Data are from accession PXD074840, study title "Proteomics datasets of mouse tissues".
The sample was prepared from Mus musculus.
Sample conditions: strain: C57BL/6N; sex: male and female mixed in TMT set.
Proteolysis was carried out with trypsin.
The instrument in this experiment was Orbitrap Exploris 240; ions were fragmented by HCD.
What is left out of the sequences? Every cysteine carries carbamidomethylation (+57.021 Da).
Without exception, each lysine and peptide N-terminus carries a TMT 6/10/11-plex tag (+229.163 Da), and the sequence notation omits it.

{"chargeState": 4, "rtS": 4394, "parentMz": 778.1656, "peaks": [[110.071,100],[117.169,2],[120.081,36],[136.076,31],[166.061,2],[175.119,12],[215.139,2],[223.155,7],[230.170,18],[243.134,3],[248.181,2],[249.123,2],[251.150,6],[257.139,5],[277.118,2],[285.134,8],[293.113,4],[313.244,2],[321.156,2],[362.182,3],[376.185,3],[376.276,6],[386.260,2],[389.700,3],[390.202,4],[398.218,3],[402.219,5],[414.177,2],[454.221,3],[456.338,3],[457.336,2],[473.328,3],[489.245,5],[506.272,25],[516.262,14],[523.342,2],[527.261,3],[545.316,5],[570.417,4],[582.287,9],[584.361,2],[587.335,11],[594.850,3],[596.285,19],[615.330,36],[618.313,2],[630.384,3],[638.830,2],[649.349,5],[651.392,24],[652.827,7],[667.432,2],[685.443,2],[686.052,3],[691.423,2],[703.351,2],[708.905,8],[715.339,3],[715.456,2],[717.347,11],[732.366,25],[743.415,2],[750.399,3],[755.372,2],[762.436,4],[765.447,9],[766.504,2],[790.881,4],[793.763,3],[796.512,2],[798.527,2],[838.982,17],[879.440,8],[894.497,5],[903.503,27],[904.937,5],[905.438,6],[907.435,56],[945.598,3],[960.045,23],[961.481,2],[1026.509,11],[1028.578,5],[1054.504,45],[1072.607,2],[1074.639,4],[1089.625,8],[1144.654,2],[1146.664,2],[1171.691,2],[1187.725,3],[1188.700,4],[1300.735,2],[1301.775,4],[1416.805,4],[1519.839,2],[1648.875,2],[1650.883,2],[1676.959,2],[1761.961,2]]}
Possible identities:
  GDNVYEFHLEFLDLVKPEPAYR	0.99
Theoretical neutral mass: 3108.6326 Da
Error: +0.2 ppm
Intensity explained: 87%
Bonds covered: 16 of 21
Taxon: Mus musculus
Order not fixed by the main ion series: G1-D2, Y5-E6, P17-E18, P19-Y21
Peaks accounted for: {"y1": 175.119, "y4": 506.272, "y6": 732.366, "y7": 1089.625, "y7++": 545.316, "y8": 1188.700, "y8++": 594.850, "y9": 1301.775, "y9++": 651.392, "y10": 1416.805, "y10++": 708.905, "y11++": 765.447, "y12": 1676.959, "y12++": 838.982, "y13++": 903.503, "y14++": 960.045, "y15++": 1028.578, "y15+++": 686.052, "y19++++": 649.349, "b2": 402.219, "b3": 516.262, "b4": 615.330, "b6": 907.435, "b7": 1054.504, "b8++": 596.285, "b9++": 652.827, "b10++": 717.347, "b11++": 790.881, "b13++": 904.937, "b14++": 961.481, "y2-NH3": 321.156, "y4-NH3": 489.245, "y6-NH3": 715.339, "y7-NH3": 1072.607, "y13-H2O++": 894.497, "a4": 587.335, "a6": 879.440, "a7": 1026.509, "internal-LE-CO": 215.139, "internal-HL-CO": 223.155, "internal-LE": 243.134, "internal-EF-CO": 249.123, "internal-HL": 251.150, "internal-FH-CO": 257.139, "internal-EF": 277.118, "internal-FH": 285.134, "internal-YE": 293.113, "internal-FLD": 376.185, "internal-LEF": 390.202, "internal-FHL": 398.218, "internal-EFH": 414.177, "internal-VK": 457.336, "internal-EFHL": 527.261, "internal-LVK": 570.417, "internal-KPE": 584.361, "internal-DLVK": 685.443, "immonium H": 110.071, "immonium F": 120.081, "immonium Y": 136.076, "cleaved tag": 230.170, "b13++ 13C": 905.438}